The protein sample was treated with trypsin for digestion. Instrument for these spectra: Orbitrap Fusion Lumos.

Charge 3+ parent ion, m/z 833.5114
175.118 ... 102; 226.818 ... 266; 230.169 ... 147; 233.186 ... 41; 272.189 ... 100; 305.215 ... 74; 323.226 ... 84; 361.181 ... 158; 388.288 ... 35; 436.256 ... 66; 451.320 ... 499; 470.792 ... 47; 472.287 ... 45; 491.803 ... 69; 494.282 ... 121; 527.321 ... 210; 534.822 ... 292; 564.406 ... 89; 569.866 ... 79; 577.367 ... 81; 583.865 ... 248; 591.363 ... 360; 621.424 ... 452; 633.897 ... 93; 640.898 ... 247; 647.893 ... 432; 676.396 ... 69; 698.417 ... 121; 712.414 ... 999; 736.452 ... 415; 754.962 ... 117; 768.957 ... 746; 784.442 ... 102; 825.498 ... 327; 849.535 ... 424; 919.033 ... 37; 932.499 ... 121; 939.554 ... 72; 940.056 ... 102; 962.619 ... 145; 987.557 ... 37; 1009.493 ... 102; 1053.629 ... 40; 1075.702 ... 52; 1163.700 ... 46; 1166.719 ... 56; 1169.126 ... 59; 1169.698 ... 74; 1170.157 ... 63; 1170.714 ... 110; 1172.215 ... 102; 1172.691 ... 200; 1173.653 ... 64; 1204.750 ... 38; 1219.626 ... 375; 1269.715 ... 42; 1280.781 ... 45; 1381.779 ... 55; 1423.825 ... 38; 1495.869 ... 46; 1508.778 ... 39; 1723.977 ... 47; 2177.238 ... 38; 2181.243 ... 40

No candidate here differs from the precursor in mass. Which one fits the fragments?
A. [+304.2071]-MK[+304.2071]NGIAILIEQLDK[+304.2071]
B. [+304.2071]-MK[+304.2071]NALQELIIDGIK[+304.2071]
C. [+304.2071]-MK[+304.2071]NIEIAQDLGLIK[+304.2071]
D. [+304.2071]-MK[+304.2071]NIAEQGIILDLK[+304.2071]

B, sequence [+304.2071]-MK[+304.2071]NALQELIIDGIK[+304.2071]. Ion types: b and y; matched: 3 for A, 20 for B, 6 for C and 9 for D.

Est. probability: 99%
Peak annotations:
y1: 451.320
y2: 564.406
y3: 621.424
y4: 736.452
y5: 849.535
y6: 962.619
y7: 1075.702
y8: 1204.750
b1: 436.256
b3 2+: 491.803
b4: 1053.629
b4 2+: 527.321
b5: 1166.719
b5 2+: 583.865
b6 2+: 647.893
b7: 1423.825
b7 2+: 712.414
b8 2+: 768.957
b9 2+: 825.498
b11 2+: 939.554
cleaved tag: 305.215
b11 2+ isotope: 940.056